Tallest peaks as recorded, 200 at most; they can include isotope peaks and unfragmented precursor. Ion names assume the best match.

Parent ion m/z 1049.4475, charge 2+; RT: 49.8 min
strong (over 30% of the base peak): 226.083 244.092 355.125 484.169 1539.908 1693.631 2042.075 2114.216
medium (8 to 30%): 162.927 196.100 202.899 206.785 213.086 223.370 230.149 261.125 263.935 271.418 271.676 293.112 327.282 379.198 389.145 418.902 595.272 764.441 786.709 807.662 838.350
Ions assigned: a2+ 213.09, y2-NH3+ 261.13, b3+ 355.13, y3+ 379.20, b4+ 484.17, y5+ 595.27, y7+ 838.35
Possible peptides:
1. (pyro)-QENEYENEKLQDSETKM (confidence 90%)
Monoisotopic mass: 2096.8844 Da
Precursor mass error: -1.9 ppm
Share of listed intensity explained: 34%
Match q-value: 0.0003
Precursor neutral mass: 2096.880 Da

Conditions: Conditions of this sample: organism: Carassius carassius. The digesting enzyme was trypsin. The instrument in this experiment was Q Exactive.